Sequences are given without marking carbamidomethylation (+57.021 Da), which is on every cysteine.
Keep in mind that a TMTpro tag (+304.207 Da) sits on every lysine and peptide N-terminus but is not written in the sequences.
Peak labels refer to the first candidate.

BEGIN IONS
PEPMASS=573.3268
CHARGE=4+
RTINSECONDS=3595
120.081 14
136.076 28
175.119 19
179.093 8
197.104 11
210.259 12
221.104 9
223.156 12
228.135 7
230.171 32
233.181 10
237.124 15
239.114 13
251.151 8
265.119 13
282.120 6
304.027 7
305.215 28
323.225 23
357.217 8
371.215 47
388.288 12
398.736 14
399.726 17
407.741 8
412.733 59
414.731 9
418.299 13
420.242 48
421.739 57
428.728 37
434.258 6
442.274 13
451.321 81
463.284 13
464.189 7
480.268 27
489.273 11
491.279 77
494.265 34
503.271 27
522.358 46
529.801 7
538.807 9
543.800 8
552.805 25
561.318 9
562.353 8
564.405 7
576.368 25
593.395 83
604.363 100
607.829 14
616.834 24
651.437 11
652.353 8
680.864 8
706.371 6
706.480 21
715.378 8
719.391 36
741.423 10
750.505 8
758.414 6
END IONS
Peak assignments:
ion	m/z
immonium Y	136.076
int. HT-H2O	221.104
int. IH-CO	223.156
int. VQ	228.135
int. TY-CO	237.124
int. HT	239.114
int. IH	251.151
int. TY	265.119
int. GSH	282.120
cleaved tag	305.215
b4^2+	371.215
b5-H2O^2+	412.733
b1	420.242
b5^2+	421.739
y1	451.321
a2	463.284
b2	491.279
b6-H2O^2+	494.265
b6^2+	503.271
y2	522.358
b7-H2O^2+	543.800
b7^2+	552.805
a3	576.368
y3	593.395
b3	604.363
b8-H2O^2+	607.829
b8^2+	616.834
b9^2+	652.353
b10^2+	680.864
y4	706.480
b11-H2O^2+	715.378
b4	741.423
Likeliest peptide: N(+0.98)AIHTYVQAGSHIAAK
Estimated probability: 99%
Error: +2.4 ppm
From protein: Catalase (Cat, P04762)
Residues: 507-522
Species: Rattus norvegicus
Measured neutral mass: 2289.278 Da
Order not fixed by the main ion series: S11-H12

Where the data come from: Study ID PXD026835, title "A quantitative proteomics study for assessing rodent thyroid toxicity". This one is from Rattus norvegicus. Tissue lysed in RIPA buffer with inhibitors; SP3 digestion with trypsin; TMTpro 16-plex labelling; two fractions; nano-LC (UltiMate 3000, NanoMate ESI) on Q Exactive HF, top-15 data-dependent acquisition. The sample: strain: Wistar (RjHan:WI), male; material: liver; fraction: 1. Digest: trypsin. MS instrument: Q Exactive HF | fragmentation: HCD.